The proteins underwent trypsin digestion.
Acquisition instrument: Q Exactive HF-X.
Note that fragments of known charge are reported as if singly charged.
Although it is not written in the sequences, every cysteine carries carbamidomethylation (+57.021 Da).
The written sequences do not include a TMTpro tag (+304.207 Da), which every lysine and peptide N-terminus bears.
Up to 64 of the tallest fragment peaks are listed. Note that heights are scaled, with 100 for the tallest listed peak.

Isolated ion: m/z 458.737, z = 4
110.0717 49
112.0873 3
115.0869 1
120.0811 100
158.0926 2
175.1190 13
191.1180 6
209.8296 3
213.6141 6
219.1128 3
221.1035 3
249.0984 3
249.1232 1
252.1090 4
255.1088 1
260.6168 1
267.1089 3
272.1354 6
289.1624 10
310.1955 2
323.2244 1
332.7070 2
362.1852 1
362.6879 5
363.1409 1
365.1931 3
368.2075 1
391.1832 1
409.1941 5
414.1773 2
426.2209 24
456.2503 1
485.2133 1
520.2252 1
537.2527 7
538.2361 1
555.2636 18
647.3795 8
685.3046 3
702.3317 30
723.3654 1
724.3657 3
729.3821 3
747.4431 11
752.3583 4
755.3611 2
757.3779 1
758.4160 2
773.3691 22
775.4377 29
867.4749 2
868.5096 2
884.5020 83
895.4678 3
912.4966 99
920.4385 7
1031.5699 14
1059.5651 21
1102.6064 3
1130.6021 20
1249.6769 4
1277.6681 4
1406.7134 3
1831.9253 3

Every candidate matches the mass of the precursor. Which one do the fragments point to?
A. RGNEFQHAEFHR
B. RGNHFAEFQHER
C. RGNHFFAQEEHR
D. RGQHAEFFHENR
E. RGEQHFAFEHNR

E, RGEQHFAFEHNR. b and y ions with a match: 1 for A, 1 for B, 1 for C, 6 for D and 15 for E.

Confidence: 99%
Peaks accounted for:
110.0717: immonium H
112.0873: immonium R-NH3
120.0811: immonium F
158.0926: y1-NH3
175.1190: y1
191.1180: int. FA-CO
213.6141: y3++
219.1128: int. FA
249.0984: int. EH-H2O
252.1090: int. HN
267.1089: int. EH
272.1354: y2-NH3
289.1624: y2
409.1941: y3-NH3
414.1773: int. FEH
426.2209: y3
485.2133: int. AFEH
537.2527: y4-H2O
538.2361: y4-NH3
555.2636: y4
647.3795: b3
685.3046: y5-NH3
702.3317: y5
747.4431: a4
755.3611: y6-H2O
758.4160: b4-NH3
773.3691: y6
775.4377: b4
884.5020: a5
895.4678: b5-NH3
912.4966: b5
920.4385: y7
1031.5699: a6
1059.5651: b6
1102.6064: a7
1130.6021: b7
1249.6769: a8
1277.6681: b8
1406.7134: b9
1831.9253: prec